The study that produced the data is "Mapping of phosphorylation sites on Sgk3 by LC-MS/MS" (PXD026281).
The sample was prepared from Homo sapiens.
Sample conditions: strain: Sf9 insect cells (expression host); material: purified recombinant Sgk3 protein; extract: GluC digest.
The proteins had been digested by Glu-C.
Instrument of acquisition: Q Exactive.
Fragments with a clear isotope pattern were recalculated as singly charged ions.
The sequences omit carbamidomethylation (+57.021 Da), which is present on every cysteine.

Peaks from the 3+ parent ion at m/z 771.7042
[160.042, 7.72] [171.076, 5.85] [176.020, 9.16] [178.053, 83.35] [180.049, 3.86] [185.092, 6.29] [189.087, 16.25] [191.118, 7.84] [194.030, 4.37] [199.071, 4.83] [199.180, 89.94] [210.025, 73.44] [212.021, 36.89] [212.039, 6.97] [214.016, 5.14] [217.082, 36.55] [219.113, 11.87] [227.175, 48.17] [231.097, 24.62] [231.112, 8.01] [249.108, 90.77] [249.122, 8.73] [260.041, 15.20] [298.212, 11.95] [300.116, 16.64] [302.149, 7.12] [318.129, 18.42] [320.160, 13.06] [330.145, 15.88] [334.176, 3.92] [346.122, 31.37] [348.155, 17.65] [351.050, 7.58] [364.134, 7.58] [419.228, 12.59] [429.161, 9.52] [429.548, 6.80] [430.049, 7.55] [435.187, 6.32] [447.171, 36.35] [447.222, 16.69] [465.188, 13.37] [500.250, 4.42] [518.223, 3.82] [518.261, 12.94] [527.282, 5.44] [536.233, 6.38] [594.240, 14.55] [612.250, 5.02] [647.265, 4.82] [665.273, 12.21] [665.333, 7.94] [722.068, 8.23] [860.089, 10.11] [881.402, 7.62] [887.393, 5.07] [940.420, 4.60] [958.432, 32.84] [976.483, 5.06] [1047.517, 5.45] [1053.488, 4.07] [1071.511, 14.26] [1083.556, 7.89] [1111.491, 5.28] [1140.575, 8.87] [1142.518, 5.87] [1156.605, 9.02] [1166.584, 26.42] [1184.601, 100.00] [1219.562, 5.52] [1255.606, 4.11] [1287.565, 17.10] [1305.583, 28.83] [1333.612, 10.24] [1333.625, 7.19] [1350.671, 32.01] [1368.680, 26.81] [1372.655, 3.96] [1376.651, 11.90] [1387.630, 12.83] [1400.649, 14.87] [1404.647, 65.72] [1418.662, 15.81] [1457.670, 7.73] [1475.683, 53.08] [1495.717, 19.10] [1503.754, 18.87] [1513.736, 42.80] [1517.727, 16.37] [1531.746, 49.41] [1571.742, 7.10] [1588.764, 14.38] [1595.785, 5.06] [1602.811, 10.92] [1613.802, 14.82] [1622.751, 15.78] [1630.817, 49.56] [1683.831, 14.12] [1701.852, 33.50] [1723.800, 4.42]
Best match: IIANDQGNRTTPSYVAFTDTE (confidence 0.50); ILANDQGNRTTPSYVAFTDTE (confidence 0.50)
The I/L forms fit the peaks equally well.
Observed mass: 2312.091 Da
Peak labels for the leading candidate: internal-PS 185.092, internal-TD-28 189.087, internal-AF-28 191.118, internal-TD-18 199.071, a_2 199.180, internal-TD 217.082, internal-AF 219.113, b_2 227.175, y_2-18 231.097, internal-FT-18 231.112, y_2 249.108, internal-FT 249.122, b_3 298.212, internal-TDT-18 300.116, internal-AFT-18 302.149, internal-TDT 318.129, internal-AFT 320.160, internal-PSY-18 330.145, internal-YVA 334.176, y_3-18 346.122, internal-PSY 348.155, y_3 364.134, internal-VAFT 419.228, internal-AFTD 435.187, y_4-18 447.171, internal-PSYV 447.222, internal-PSYVA 518.261, b_5 527.282, y_5-18 594.240, y_5 612.250, y_6-18 665.273, internal-PSYVAF 665.333, b_10 1083.556, y_10-18 1111.491, a_11 1156.605, b_11-18 1166.584, b_11 1184.601, b_13-18 1350.671, b_13 1368.680, a_14 1503.754, b_14-18 1513.736, b_14 1531.746, a_15 1602.811, b_15-17 1613.802, b_15 1630.817, b_16-18 1683.831, b_16 1701.852